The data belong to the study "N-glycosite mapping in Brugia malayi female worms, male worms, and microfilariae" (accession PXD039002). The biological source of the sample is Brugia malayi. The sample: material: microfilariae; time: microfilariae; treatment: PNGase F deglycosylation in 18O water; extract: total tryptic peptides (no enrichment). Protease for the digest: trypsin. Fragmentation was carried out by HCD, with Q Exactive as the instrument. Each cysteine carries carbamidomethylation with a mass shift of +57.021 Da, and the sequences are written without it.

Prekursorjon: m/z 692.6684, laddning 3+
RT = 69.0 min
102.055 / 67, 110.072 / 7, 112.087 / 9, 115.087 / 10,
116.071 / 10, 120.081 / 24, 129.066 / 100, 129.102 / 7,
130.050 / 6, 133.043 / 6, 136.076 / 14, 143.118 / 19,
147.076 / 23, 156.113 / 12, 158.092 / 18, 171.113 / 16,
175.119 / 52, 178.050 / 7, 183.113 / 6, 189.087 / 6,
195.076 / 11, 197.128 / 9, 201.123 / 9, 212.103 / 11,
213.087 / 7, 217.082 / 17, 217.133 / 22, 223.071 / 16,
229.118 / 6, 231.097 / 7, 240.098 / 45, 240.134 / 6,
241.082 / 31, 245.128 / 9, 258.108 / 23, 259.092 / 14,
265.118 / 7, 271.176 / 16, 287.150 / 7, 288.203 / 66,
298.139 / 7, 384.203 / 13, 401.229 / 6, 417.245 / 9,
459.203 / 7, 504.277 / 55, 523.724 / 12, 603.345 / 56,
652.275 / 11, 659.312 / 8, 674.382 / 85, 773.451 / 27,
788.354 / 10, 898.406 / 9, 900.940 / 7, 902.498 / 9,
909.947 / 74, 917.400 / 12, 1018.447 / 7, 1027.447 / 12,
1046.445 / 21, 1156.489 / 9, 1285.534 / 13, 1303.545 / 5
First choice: EQPFREEEEEVAVSEIR
Conf.: 0.99
Modified residues: none; Monoisotopic mass: 2074.9807 Da; Explained intensity: 71%; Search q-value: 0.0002; Stretches of unproven order: E1-Q2, P3-E9
What each peak is:
mz,ion
102.055,a1+
112.087,imm(R-NH3)
120.081,imm(F)
143.118,int(VA-CO)
158.092,y1-NH3+
171.113,int(VA)
175.119,y1+
189.087,int(SE-CO)
201.123,int(EV-CO)
217.082,int(SE)
217.133,int(PF-CO)
229.118,int(EV)
231.097,int(EE-CO)
240.098,b2-H2O+
241.082,b2-NH3+
245.128,int(PF)
258.108,b2+
259.092,int(EE)
271.176,y2-NH3+
288.203,y2+
401.229,int(PFR)
417.245,y3+
504.277,y4+
603.345,y5+
652.275,b10++
659.312,int(PFREE)
674.382,y6+
773.451,y7+
788.354,int(PFREEE)
898.406,b7-H2O+
900.940,y15-H2O++
902.498,y8+
909.947,y15++
1027.447,b8-H2O+
1156.489,b9-H2O+
1285.534,b10-H2O+
1303.545,b10+